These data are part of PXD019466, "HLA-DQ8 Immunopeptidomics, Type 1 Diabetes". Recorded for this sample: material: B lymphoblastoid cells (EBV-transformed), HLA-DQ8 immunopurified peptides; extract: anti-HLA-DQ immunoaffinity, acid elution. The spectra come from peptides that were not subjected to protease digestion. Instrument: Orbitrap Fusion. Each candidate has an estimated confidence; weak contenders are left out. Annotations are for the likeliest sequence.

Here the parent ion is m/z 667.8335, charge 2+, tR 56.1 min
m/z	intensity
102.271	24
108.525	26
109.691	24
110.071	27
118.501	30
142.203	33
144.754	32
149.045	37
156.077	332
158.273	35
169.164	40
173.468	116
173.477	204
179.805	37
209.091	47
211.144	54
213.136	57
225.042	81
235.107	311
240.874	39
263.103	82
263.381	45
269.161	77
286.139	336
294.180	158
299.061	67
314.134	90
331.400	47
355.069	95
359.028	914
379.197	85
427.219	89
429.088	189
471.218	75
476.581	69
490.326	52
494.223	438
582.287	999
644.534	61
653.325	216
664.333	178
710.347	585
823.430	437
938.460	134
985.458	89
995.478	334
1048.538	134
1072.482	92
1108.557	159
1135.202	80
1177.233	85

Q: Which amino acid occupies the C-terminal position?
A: H, that is, histidine.

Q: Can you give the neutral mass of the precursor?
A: M = (m/z − 1.00728) × 2 = 1333.652 Da.

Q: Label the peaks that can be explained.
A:
m/z 156.077: y1
m/z 269.161: y2
m/z 582.287: y5
m/z 653.325: y6
m/z 710.347: y7
m/z 823.430: y8
m/z 938.460: y9
m/z 995.478: y10
m/z 1108.557: y11
m/z 209.091: b2-H2O
m/z 379.197: b4-H2O
m/z 494.223: b5-H2O
m/z 664.333: b7-H2O
m/z 211.144: internal PL
m/z 286.139: internal LGD
m/z 314.134: internal PSE
m/z 427.219: internal PSEL
m/z 110.071: imm. H

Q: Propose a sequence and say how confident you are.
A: EPLGDLGAPSELH
Conf.: 0.99

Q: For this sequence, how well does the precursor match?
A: Taking 667.8330 as the calculated m/z, the error equals +0.8 ppm.

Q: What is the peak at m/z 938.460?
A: Peak at m/z 938.460, assigned y9: the last 9 residues (DLGAPSELH), charge 1+.

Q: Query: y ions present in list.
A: y1, y2, y5, y6, y7, y8, y9, y10 and y11.

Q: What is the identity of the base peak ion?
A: Assignment for m/z 582.287: y5, i.e. the last 5 residues (PSELH), charge 1+.